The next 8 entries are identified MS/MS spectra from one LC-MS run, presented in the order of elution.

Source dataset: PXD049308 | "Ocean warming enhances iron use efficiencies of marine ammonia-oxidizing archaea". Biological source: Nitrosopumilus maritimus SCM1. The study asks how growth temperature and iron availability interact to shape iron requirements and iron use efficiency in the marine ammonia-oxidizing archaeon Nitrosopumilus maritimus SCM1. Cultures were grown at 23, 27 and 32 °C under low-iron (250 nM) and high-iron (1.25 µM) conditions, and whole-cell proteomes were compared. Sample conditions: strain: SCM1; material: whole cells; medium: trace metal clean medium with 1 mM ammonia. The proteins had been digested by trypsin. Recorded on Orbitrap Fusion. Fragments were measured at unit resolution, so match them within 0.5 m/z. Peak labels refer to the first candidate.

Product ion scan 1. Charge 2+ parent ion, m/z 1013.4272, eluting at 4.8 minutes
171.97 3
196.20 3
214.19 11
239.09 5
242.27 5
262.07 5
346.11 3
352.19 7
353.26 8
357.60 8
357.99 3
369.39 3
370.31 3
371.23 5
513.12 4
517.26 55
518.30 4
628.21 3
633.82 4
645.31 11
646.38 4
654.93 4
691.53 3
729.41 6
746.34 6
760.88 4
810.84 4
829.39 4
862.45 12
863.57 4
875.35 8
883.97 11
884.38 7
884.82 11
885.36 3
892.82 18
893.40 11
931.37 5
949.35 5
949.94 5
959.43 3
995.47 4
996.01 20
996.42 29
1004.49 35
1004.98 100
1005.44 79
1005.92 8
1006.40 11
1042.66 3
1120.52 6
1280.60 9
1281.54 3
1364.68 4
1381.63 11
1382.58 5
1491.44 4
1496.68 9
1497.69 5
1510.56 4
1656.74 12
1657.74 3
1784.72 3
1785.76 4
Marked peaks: y2 262.07 | y5 517.26 | y8 862.45 | y11 1120.52 | y12 1280.60 | y13 1381.63 | y13²⁺ 691.53 | y14 1496.68 | y15 1656.74 | y16 1784.72 | y16²⁺ 892.82 | b2 242.27 | b3 370.31 | b6 746.34 | y3-NH3 346.11 | y16-H2O²⁺ 883.97 | b3-H2O 352.19 | b3-NH3 353.26 | b4-NH3 513.12 | b5-NH3 628.21 | b6-NH3 729.41 | a2 214.19 | b5 or y6 645.31 | precursor-H2O²⁺ 1004.49 | y5 M+1 518.30 | y8 M+1 863.57 | y12 M+1 1281.54 | y13 M+1 1382.58 | y14 M+1 1497.69 | y15 M+1 1657.74 | y16 M+1 1785.76
ID: QIQC(cam)DTC(cam)NGSGC(cam)KPGTDK
Confidence: near certain
Not ruled out: none
Chemical formula: C77H128N26O32S3; Mass error: +2.4 ppm; Matched intensity: 43%; Bond coverage: 9 of 17; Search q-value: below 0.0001

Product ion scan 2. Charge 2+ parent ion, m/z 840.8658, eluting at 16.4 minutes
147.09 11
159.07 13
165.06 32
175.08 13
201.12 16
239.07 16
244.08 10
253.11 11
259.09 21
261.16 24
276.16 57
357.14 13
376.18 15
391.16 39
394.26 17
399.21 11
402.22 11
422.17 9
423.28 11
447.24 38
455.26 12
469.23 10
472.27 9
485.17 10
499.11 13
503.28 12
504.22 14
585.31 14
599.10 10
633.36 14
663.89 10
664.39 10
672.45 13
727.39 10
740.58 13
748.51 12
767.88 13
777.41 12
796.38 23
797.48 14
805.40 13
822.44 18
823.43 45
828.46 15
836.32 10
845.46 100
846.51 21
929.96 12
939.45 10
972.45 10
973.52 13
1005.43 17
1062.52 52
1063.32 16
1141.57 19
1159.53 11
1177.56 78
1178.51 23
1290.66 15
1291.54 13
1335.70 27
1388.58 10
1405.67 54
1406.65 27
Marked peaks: y1 147.09 | y2 261.16 | y3 376.18 | y4 447.24 | y6 633.36 | y7 748.51 | y8 845.46 | y8²⁺ 423.28 | y9 1005.43 | y9²⁺ 503.28 | y10 1062.52 | y11 1177.56 | y12 1290.66 | y13 1405.67 | b2 276.16 | b3 391.16 | b4 504.22 | b7 836.32 | y11-H2O 1159.53 | y13-NH3 1388.58 | b2-NH3 259.09 | y8 M+1 846.51 | y10 M+1 1063.32 | y11 M+1 1178.51 | y12 M+1 1291.54 | y13 M+1 1406.65
ID: FQDLDGC(cam)PDSVADNK
Confidence: near certain
Not ruled out: none
Chemical formula: C69H105N19O28S; Mass error: +4.4 ppm; Matched intensity: 57%; Bond coverage: 12 of 14; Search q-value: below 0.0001

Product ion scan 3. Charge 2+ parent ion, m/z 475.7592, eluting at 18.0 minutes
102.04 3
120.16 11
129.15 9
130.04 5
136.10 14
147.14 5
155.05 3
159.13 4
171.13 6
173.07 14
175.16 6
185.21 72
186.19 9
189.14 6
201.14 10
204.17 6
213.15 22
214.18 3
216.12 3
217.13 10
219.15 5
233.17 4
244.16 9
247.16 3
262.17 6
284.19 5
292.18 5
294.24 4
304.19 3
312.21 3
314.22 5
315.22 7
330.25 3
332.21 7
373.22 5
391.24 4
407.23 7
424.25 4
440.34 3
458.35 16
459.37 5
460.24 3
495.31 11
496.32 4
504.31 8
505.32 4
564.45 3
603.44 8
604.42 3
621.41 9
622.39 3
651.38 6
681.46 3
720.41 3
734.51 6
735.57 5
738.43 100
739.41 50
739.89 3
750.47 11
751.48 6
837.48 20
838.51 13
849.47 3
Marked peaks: y1 147.14 | y2 204.17 | y3 332.21 | y4 495.31 | y5 681.46 | y6 738.43 | y7 837.48 | b2 213.15 | y1-H2O 129.15 | y3-H2O 314.22 | y3-NH3 315.22 | y6-H2O 720.41 | a2 185.21 | immonium Y 136.10 | immonium W 159.13 | y4 M+1 496.32 | y6 M+1 739.41 | y7 M+1 838.51
ID: IVGWYQGK
Confidence: near certain
Not ruled out: none
Chemical formula: C46H67N11O11; Mass error: +1.8 ppm; Matched intensity: 57%; Bond coverage: 7 of 7; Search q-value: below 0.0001

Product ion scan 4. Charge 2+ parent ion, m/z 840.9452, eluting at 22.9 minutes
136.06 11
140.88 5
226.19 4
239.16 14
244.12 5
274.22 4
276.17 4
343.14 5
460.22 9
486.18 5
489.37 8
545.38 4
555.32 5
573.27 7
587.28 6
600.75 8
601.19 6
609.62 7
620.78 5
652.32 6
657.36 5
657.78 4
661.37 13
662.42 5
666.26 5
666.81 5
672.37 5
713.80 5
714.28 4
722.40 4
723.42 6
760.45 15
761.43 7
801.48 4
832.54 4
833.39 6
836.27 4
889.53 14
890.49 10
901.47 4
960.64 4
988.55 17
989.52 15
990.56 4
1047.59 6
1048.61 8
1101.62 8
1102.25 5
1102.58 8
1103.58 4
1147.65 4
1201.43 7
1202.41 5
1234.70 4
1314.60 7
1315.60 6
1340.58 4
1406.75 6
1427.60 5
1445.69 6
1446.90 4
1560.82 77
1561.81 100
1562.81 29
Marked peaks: y7 722.40 | y10 1047.59 | b2 276.17 | y2-H2O 244.12 | b13-H2O 1314.60
ID: KFATSVLVINDGSSDK
Confidence: very likely
Not ruled out: none
Chemical formula: C73H121N19O26; Mass error: +1.7 ppm; Matched intensity: 4%; Bond coverage: 3 of 15; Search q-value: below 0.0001

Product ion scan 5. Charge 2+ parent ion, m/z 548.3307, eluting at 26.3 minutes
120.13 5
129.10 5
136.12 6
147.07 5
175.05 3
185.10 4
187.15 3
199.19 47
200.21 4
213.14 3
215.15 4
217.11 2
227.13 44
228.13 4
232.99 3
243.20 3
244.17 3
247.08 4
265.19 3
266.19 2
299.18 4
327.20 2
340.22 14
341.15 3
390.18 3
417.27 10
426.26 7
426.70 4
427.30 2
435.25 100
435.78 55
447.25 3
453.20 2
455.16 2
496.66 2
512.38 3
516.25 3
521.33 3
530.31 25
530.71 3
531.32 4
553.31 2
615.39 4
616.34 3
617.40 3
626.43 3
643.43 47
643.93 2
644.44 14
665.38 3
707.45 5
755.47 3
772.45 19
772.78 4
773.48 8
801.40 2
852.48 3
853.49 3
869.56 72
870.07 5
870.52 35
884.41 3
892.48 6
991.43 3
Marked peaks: y3 417.27 | y4 530.31 | y5 643.43 | y6 772.45 | y7 869.56 | b2 227.13 | y4-H2O 512.38 | y5-NH3 626.43 | y6-NH3 755.47 | y7-NH3 852.48 | a2 199.19 | y7²⁺ or b4-H2O 435.25
ID: IIPEILQNR
Confidence: near certain
Not ruled out: none
Chemical formula: C49H86N14O14; Mass error: +1.9 ppm; Matched intensity: 56%; Bond coverage: 5 of 8; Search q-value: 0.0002

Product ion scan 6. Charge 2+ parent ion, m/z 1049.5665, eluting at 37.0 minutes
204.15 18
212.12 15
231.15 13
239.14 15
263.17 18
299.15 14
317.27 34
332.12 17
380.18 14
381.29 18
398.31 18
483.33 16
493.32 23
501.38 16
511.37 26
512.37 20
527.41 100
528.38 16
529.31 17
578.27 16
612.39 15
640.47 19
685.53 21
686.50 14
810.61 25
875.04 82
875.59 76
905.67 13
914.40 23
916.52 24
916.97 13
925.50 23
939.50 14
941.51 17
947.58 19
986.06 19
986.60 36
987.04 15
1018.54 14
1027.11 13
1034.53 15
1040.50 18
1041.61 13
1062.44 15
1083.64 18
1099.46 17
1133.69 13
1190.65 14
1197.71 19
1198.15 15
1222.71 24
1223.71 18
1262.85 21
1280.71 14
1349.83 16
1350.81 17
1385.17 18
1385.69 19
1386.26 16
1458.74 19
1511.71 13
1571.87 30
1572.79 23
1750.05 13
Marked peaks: y2 204.15 | y3 317.27 | y5 527.41 | y6 640.47 | y8 810.61 | y9 947.58 | y12 1262.85 | y13 1349.83 | y17²⁺ 875.04 | y18²⁺ 925.50 | b14 1458.74 | b15 1571.87 | b2-H2O 231.15 | b3-H2O 332.12 | precursor-H2O²⁺ 1040.50 | y5 M+1 528.38 | y13 M+1 1350.81 | b15 M+1 1572.79
ID: FTTPNSTSSDIHGIIPILGK
Confidence: near certain
Not ruled out: none
Chemical formula: C94H152N24O30; Mass error: +3.7 ppm; Matched intensity: 38%; Bond coverage: 10 of 19; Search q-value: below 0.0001

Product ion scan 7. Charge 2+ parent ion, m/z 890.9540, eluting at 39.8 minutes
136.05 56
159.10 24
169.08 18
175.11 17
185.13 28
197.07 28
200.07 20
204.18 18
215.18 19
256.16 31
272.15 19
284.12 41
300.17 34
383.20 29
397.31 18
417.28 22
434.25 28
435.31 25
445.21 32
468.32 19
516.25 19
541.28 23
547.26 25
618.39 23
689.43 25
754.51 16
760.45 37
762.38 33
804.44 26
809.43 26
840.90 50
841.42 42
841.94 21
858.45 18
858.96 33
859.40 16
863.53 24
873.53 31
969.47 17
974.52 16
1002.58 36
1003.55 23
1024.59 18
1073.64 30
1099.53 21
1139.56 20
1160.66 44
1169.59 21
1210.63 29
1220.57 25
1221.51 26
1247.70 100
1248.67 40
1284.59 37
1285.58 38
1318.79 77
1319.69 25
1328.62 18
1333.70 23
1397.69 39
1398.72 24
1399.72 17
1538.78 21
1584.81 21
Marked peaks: y2 204.18 | y4 434.25 | y5 547.26 | y6 618.39 | y7 689.43 | y8 760.45 | y9 873.53 | y10 1002.58 | y11 1073.64 | y12 1160.66 | y13 1247.70 | y14 1318.79 | y16 1538.78 | b3 300.17 | y4-NH3 417.28 | b4-H2O 445.21 | b5-H2O 516.25 | a2 215.18 | a3 272.15 | immonium Y 136.05 | y13 M+1 1248.67 | y14 M+1 1319.69
ID: ELGYASSAELAAALTEGK
Confidence: near certain
Not ruled out: none
Chemical formula: C77H125N19O29; Mass error: +2.5 ppm; Matched intensity: 42%; Bond coverage: 14 of 17; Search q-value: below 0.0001

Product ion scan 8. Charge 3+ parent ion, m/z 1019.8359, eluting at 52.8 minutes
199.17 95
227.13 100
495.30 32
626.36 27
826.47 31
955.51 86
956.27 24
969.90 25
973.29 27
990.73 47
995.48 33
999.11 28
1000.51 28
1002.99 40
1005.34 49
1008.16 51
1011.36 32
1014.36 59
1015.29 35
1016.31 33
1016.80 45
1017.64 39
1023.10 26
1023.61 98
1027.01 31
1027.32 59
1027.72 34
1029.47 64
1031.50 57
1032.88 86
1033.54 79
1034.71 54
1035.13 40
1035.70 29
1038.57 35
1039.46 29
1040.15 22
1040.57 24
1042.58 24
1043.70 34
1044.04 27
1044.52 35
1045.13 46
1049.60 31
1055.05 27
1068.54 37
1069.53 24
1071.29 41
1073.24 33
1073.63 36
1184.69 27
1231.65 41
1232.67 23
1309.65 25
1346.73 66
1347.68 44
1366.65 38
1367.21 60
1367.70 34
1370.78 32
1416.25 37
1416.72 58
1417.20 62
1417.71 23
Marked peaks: y5 495.30 | y6 626.36 | y8 826.47 | y9 955.51 | y10 1068.54 | y11 1231.65 | y12 1346.73 | y19²⁺ 1033.54 | y25²⁺ 1366.65 | y26²⁺ 1416.25 | b2 227.13 | b12 1370.78 | b18²⁺ 995.48 | a2 199.17 | y10 M+1 1069.53 | y11 M+1 1232.67 | y12 M+1 1347.68
ID: LLVDSYSVDHLQGANVDYIESLMGSGFK
Confidence: very likely
Not ruled out: none
Chemical formula: C136H209N33O45S; Mass error: +1.9 ppm; Matched intensity: 31%; Bond coverage: 11 of 27; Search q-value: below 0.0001